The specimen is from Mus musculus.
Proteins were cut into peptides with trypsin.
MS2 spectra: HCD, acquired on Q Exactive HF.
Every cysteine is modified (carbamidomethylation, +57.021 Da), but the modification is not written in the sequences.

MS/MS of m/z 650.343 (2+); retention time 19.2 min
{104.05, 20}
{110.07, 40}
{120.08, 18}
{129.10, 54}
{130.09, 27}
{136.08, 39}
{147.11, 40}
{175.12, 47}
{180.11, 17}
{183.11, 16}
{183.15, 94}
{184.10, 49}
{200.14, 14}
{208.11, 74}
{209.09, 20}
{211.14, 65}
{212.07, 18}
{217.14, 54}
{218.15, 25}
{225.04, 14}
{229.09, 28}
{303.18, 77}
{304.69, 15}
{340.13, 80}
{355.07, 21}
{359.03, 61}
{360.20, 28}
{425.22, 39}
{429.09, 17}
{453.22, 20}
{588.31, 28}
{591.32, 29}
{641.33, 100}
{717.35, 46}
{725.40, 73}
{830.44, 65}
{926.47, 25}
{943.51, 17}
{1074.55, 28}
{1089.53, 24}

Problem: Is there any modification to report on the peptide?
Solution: Yes - succinylation on K7.

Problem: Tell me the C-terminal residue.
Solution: Arginine (R).

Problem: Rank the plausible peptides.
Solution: QPMILEK(+100.02)GQR, 99%

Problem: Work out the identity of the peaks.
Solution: 104.05 -> immonium M, 175.12 -> y1, 208.11 -> b2-H2O, 209.09 -> b2-NH3, 303.18 -> y2, 340.13 -> b3-NH3, 360.20 -> y3, 453.22 -> b4-NH3, 588.31 -> y4, 641.33 -> p-H2O++, 717.35 -> y5, 830.44 -> y6, 1074.55 -> y8

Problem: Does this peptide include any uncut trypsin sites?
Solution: Missed sites: 0.

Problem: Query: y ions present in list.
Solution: y1, y2, y3, y4, y5, y6 and y8.